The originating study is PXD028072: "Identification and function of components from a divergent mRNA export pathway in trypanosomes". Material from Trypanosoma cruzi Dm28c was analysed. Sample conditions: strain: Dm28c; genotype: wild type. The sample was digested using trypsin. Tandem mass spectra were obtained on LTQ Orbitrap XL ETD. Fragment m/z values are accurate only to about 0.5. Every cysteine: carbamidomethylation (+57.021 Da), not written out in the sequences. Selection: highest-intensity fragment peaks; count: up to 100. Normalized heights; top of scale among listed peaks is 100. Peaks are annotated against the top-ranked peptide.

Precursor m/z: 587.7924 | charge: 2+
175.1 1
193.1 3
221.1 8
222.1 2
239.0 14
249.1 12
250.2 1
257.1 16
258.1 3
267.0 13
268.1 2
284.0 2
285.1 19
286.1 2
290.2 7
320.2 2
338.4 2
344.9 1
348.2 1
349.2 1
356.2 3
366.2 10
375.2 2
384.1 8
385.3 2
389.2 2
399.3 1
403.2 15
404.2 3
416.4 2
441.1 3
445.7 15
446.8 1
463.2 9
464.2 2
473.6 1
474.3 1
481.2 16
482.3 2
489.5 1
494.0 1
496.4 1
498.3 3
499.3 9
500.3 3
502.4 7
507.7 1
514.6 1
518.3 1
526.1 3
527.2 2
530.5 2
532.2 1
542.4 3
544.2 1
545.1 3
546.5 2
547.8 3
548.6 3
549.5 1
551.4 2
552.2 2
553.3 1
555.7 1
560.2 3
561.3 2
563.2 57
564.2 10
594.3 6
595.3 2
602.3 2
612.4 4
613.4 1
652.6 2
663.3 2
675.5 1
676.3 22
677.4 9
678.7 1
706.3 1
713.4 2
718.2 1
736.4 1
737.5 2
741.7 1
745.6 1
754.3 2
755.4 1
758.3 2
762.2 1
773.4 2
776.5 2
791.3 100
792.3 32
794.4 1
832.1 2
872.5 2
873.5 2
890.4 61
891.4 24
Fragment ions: y2 +DR at 290.2; y3 +L at 403.2; y4 +C at 563.2; y5 +L at 676.3; y6 +D at 791.3; y7 +V at 890.4; y7²⁺ at 445.7; y8²⁺ +I at 502.4; b2 +[Acetyl]-EI at 285.1; b3 +V at 384.1; b4 +D at 499.3; b5 +L at 612.4; y7-H2O at 872.5; b2-H2O at 267.0; b3-H2O at 366.2; b4-H2O at 481.2; b5-H2O at 594.3; b6-H2O at 754.3; a2 at 257.1; a3 at 356.2; b3 isotope at 385.3; y3 isotope at 404.2; b4-H2O isotope at 482.3; b4 isotope at 500.3; y4 isotope at 564.2; b5-H2O isotope at 595.3; b5 isotope at 613.4; y5 isotope at 677.4; b6-H2O isotope at 755.4; y6 isotope at 792.3; y7 isotope at 891.4
Possible peptides:
1. [Acetyl]-EIVDLCLDR (0.75)